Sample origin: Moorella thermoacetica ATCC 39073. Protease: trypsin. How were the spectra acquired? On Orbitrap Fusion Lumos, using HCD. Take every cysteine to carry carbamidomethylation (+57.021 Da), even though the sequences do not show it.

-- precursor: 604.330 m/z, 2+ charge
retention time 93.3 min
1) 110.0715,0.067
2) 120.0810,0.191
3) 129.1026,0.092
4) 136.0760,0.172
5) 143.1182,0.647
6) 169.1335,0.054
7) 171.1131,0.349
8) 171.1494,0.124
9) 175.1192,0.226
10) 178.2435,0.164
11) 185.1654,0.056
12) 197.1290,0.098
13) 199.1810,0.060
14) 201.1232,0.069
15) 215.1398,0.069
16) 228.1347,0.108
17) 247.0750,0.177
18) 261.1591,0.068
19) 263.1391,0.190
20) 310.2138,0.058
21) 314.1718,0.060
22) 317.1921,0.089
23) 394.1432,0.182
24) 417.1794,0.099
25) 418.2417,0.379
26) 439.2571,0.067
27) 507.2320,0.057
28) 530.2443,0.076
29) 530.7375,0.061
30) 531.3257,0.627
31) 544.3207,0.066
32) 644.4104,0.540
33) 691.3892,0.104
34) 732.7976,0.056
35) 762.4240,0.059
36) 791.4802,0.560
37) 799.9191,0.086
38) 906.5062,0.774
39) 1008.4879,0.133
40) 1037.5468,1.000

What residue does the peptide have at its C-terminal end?
Arginine, written R.

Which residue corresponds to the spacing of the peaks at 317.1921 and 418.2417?
The step is 101.0496; threonine (T) has residue mass 101.0477 and matches it.

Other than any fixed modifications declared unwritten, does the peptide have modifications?
No, there is none to report.

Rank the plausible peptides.
- AVMDFLITAAR: very high

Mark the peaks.
y(1) 175.12 | y(3) 317.19 | y(4) 418.24 | y(5) 531.33 | y(6) 644.41 | y(7) 791.48 | y(8) 906.51 | y(9) 1037.55 | b(2) 171.11 | b(4) 417.18 | a(2) 143.12 | internal IT-18 197.13 | internal IT 215.14 | internal MD 247.08 | internal FL 261.16 | internal MDF 394.14 | internal MDFL 507.23 | immonium F 120.08

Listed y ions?
y1, y3, y4, y5, y6, y7, y8 and y9.

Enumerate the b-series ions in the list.
b2 and b4.